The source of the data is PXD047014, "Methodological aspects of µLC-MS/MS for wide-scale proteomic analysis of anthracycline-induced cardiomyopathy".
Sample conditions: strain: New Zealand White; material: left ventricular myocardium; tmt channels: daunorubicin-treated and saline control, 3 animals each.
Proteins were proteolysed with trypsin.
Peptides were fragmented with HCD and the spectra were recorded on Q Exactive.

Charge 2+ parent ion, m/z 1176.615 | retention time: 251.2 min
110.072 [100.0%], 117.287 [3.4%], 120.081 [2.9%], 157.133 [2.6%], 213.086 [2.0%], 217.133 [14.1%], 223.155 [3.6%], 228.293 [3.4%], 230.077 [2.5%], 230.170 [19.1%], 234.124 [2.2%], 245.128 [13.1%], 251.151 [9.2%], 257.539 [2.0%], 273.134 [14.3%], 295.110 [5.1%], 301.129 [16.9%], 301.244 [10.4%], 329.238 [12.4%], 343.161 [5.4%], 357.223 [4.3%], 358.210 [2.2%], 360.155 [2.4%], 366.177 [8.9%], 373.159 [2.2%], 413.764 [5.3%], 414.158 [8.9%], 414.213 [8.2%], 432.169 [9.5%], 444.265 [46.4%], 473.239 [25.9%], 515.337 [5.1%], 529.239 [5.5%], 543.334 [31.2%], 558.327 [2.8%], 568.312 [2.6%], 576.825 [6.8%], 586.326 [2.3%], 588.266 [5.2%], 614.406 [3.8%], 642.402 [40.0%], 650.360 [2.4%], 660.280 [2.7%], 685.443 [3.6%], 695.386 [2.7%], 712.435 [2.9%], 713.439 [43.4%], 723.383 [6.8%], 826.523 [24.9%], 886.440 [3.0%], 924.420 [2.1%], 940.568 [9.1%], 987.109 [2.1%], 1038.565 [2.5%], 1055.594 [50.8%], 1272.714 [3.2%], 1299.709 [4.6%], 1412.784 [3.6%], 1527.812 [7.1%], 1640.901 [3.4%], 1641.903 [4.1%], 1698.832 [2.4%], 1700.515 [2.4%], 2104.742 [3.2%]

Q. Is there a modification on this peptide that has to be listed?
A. Yes, record a TMT 6/10/11-plex tag on the N-terminus.

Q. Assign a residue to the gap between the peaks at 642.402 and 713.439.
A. The gap is 71.037, which matches alanine (A), residue mass 71.037.

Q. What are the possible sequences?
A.
1. [TMT6plex]-VDVVAINDPFIDLHYMVY [99%]

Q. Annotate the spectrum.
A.
- imm. H, 110.07
- imm. F, 120.08
- internal-DP, 213.09
- internal-PF-CO, 217.13
- internal-LH-CO, 223.16
- internal-ND, 230.08
- intact tag, 230.17
- internal-PF, 245.13
- internal-LH, 251.15
- internal-HY-CO, 273.13
- internal-YM, 295.11
- internal-HY, 301.13
- a1, 301.24
- b1, 329.24
- internal-IND, 343.16
- internal-PFI, 358.21
- internal-DPF, 360.16
- internal-DLH, 366.18
- internal-LHY, 414.21
- internal-HYM, 432.17
- b2, 444.27
- internal-DPFI, 473.24
- a3, 515.34
- internal-DLHY, 529.24
- b3, 543.33
- internal-PFIDL, 586.33
- a4, 614.41
- b4, 642.40
- a5, 685.44
- b5, 713.44
- internal-PFIDLH, 723.38
- b6, 826.52
- b7, 940.57
- b8-NH3, 1038.57
- b8, 1055.59
- b10, 1299.71
- b12, 1527.81
- b13, 1640.90
- b13+i, 1641.90

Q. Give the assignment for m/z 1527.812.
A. The signal at m/z 1527.812 is annotated b12: the first 12 residues (VDVVAINDPFID), charge 1+.